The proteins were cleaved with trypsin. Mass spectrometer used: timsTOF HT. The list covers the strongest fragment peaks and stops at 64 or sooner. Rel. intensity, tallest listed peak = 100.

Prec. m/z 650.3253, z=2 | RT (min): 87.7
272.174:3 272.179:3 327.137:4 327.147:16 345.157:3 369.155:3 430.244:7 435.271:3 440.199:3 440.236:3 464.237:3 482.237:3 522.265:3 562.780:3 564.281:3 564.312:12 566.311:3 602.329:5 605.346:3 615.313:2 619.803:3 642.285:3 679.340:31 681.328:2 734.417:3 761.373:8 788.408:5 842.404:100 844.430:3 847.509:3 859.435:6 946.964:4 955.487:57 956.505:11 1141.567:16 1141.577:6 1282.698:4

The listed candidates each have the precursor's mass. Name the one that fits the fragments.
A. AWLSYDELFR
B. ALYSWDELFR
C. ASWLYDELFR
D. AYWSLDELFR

C: ASWLYDELFR.

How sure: very strong, 99%
Ion assignments:
327.15: b3-H2O
345.16: b3
435.27: y3
564.31: y4
679.34: y5
842.40: y6
955.49: y7
1141.57: y8